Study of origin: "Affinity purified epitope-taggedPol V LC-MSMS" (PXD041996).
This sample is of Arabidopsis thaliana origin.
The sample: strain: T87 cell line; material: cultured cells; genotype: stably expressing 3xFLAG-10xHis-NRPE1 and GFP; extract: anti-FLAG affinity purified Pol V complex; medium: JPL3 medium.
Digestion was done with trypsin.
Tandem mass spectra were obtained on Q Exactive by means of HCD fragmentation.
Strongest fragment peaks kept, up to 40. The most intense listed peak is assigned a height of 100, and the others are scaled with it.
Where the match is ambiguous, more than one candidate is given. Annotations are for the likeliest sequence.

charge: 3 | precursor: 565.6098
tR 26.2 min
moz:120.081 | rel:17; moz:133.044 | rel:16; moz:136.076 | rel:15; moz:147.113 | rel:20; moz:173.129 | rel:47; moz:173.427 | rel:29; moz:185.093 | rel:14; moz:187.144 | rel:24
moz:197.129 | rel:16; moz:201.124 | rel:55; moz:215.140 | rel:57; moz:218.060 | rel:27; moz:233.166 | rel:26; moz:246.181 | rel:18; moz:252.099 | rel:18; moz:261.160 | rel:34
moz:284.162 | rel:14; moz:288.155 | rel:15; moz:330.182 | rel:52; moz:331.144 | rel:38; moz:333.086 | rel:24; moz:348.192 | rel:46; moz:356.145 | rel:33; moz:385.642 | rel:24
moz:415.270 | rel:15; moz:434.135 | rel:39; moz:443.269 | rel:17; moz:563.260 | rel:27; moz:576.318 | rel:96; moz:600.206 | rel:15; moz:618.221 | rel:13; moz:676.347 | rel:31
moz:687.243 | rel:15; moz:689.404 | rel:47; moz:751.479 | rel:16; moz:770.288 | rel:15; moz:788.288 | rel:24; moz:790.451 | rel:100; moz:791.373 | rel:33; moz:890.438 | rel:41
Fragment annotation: 133.04 -> a1 | 147.11 -> y1 | 218.06 -> b2 | 246.18 -> y2 | 288.16 -> int(STV) | 331.14 -> int(LGC[Carbamidomethyl]) | 333.09 -> b3 | 434.14 -> b4 | 576.32 -> y5 | 600.21 -> b6-H2O | 618.22 -> b6 | 687.24 -> b7-H2O | 689.40 -> y6 | 788.29 -> b8-H2O | 790.45 -> y7
Candidate sequences:
1. C[Carbamidomethyl]GDTPSSTVTLGC[Carbamidomethyl]LVK | 99%
Theoretical neutral mass: 1693.8015 Da
Error: +3.6 ppm
Matched intensity: 41%
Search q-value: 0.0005
Residues whose order the peaks leave open: C1-G2, P5-S6, S7-V9, G12-L14